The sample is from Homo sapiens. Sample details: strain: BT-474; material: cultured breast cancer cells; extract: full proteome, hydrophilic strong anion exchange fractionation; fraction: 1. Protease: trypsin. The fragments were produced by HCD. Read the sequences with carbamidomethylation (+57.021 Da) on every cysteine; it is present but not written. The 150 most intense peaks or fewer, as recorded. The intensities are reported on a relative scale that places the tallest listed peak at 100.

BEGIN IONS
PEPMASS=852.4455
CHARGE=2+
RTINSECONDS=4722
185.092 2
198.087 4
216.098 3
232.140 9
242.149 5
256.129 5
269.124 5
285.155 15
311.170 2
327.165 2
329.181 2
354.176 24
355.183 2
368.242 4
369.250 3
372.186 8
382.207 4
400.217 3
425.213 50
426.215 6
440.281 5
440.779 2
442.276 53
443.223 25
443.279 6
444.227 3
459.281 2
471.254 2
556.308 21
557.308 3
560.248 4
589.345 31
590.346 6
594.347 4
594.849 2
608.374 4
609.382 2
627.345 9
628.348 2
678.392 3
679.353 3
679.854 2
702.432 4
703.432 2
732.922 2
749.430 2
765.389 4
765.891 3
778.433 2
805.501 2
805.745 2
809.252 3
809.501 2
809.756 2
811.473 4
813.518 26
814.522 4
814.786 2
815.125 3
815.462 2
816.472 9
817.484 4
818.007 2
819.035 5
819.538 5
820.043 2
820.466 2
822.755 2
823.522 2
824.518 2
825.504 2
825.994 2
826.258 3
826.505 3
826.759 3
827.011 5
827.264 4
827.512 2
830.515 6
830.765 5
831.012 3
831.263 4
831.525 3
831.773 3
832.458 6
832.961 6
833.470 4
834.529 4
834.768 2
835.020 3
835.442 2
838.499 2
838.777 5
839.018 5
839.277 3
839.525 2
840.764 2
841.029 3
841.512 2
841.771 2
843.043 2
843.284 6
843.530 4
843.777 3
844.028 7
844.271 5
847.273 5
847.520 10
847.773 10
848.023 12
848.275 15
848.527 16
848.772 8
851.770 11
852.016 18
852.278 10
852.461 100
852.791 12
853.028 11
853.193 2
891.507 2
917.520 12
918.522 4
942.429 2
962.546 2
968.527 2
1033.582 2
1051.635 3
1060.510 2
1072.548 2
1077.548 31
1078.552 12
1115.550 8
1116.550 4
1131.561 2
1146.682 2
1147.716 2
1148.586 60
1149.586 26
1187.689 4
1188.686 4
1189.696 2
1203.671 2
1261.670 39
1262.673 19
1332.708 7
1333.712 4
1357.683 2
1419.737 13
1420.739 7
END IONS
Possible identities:
* [Carbamyl]-IQSAIACTNIFPLGR 99%
Modified residues: carbamylation on the N-terminus
Formula: C74H122N22O22S
Theoretical neutral mass: 1702.8825 Da
Species: Homo sapiens
Peak identities:
ion	m/z
internal QS-H2O	198.087
internal QS	216.098
y2	232.140
b2	285.155
internal TNI-H2O	311.170
internal TNI	329.181
b3-H2O	354.176
b3-H2O M+1	355.183
b3	372.186
internal QSAI	400.217
b4-H2O	425.213
b4-H2O M+1	426.215
y4	442.276
b4	443.223
y4 M+1	443.279
b4 M+1	444.227
b5	556.308
b5 M+1	557.308
y5	589.345
y5 M+1	590.346
b6	627.345
b6 M+1	628.348
y6	702.432
y6 M+1	703.432
y14-H2O++	765.389
y14-H2O++ M+1	765.891
y7	816.472
y8	917.520
y8 M+1	918.522
y9	1077.548
y9 M+1	1078.552
b10	1115.550
b10 M+1	1116.550
y10-NH3	1131.561
y10	1148.586
y10 M+1	1149.586
y11	1261.670
y11 M+1	1262.673
y12	1332.708
y12 M+1	1333.712
y13	1419.737
y13 M+1	1420.739